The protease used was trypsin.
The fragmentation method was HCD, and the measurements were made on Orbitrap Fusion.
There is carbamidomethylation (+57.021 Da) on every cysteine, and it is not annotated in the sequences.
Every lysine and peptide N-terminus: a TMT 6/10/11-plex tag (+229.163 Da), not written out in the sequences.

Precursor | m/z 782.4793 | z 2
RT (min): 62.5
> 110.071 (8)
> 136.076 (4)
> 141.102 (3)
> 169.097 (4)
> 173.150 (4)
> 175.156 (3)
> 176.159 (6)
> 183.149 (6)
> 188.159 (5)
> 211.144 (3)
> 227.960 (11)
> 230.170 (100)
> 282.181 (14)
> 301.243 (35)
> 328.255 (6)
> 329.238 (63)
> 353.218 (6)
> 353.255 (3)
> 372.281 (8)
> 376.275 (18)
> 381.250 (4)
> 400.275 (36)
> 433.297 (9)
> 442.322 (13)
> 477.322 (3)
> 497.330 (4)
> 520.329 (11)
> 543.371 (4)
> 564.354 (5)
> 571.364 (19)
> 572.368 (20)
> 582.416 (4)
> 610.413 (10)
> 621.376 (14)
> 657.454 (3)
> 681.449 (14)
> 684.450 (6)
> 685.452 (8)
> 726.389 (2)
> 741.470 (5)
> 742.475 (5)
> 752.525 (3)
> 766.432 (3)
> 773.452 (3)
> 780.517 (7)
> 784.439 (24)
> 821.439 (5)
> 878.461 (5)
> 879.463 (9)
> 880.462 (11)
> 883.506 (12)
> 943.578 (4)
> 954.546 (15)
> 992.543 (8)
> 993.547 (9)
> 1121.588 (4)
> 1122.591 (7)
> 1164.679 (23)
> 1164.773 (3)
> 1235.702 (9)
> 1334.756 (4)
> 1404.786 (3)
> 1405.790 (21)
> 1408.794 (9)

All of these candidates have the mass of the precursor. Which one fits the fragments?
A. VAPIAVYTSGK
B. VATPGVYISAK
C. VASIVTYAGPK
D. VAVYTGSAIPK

Choice A (VAPIAVYTSGK). Matches among the b and y ions: 15 for A, 5 for B, 5 for C and 6 for D.

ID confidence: confident
Peak assignments: Imm-Y (136.076) | int AP-CO (141.102) | int AP (169.097) | int PI-CO (183.149) | int PI (211.144) | cleaved tag (230.170) | int API (282.181) | a1 (301.243) | b1 (329.238) | int APIA (353.218) | a2 (372.281) | y1 (376.275) | int PIAV (381.250) | b2 (400.275) | y2 (433.297) | b3 (497.330) | y3 (520.329) | a4 (582.416) | b4 (610.413) | y4 (621.376) | b5 (681.449) | a6 (752.525) | y5-H2O (766.432) | b6 (780.517) | y5 (784.439) | y6 (883.506) | b7 (943.578) | y7 (954.546) | y9 (1164.679)